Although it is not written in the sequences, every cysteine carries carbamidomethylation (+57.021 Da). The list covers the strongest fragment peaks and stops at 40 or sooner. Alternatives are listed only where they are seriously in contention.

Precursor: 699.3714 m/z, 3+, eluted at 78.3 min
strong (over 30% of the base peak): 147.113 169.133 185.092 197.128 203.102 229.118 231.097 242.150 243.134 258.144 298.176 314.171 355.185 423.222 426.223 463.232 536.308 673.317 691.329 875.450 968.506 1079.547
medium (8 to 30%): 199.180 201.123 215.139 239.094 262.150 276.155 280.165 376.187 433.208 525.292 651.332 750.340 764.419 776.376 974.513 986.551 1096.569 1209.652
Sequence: TEIEAFPVLQGFLDLFEK, 0.99
Modifications: none | Elemental formula: C100H150N20O29 | Theoretical neutral mass: 2095.0878 Da | Protein's organism: Aliivibrio salmonicida
Peak labels: 147.11 [y1]; 169.13 [int. PV-CO]; 197.13 [int. PV]; 201.12 [int. LD-CO]; 203.10 [a2]; 215.14 [int. EI-CO]; 229.12 [int. LD]; 231.10 [b2]; 242.15 [int. LQ]; 243.13 [int. EI]; 258.14 [y2-H2O]; 276.16 [y2]; 314.17 [int. IEA]; 376.19 [int. FLD]; 423.22 [y3]; 433.21 [int. GFLD]; 536.31 [y4]; 651.33 [y5]; 673.32 [b6-H2O]; 691.33 [b6]; 764.42 [y6]; 968.51 [y8]; 1079.55 [y9-NH3]; 1096.57 [y9]; 1209.65 [y10]

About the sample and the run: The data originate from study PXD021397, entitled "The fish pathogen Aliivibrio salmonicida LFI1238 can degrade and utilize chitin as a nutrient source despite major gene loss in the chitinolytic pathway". The sample material stems from Aliivibrio salmonicida LFI1238. Sample details: strain: LFI1238; medium: minimal medium with 1% beta-chitin as sole carbon source; time: mid-exponential phase. The protein sample was treated with trypsin for digestion. Spectra from Q Exactive, fragmentation method HCD.